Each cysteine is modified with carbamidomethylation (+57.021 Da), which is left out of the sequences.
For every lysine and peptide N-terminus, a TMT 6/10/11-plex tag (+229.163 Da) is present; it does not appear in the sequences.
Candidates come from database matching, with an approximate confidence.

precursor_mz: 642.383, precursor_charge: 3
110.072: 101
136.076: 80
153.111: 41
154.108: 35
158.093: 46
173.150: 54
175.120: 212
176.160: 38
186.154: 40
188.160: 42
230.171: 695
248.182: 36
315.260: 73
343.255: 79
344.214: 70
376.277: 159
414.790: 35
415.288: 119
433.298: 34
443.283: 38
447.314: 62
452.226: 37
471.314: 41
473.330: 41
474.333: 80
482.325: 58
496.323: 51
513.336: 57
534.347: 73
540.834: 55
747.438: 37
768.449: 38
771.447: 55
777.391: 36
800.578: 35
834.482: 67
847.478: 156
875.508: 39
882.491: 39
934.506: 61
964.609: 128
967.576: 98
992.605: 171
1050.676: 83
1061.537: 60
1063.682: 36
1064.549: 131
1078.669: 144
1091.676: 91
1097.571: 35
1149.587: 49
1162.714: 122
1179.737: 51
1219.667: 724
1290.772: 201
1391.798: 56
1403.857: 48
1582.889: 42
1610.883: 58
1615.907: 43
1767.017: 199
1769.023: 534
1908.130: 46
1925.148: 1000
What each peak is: y1 +K = 376.277; y2 +A = 447.314; y3 +S = 534.347; y6 +PSE = 847.478; y7 +S = 934.506; y8 +Y = 1097.571; y10 +QK = 1582.889; b1 +I = 343.255; b2 +Q = 471.314; b3 2+ +K = 414.790; b4 2+ +Y = 496.323; b5 +S = 1078.669; b8 +PSE = 1391.798; a1 = 315.260; a3 = 800.578; a5 = 1050.676; p = 1925.148; Y immonium = 136.076; tag ion = 230.171
Leading candidate: IQKYSPSESAK
Probability: 99%
Molecular formula: C78[13C]12H148N17[15N]3O25 | Calculated mass: 1924.1238 Da | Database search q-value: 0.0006 | Protein match: Nipped-B-like protein (NIPBL, Q6KC79) | Position in protein: 2564-2574 | Organism: Homo sapiens | Observed mass: 1924.127 Da | Order not fixed by the main ion series: P6-E8

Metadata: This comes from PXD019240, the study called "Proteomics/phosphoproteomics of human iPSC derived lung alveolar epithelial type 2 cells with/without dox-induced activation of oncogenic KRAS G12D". Sample organism: Homo sapiens. Conditions of this sample: strain: iPSC line with NKX2-1 GFP and SFTPC tdTomato reporters; material: iPSC-derived alveolar epithelial type 2 cells; genotype: doxycycline-inducible KRAS G12D in AAVS1; extract: whole proteome; tmt mix: doxycycline vs vehicle. Digestion: trypsin. The mass spectrometer was Q Exactive HF-X. Fragment m/z values are singly charged equivalents where a charge could be assigned, and as recorded otherwise.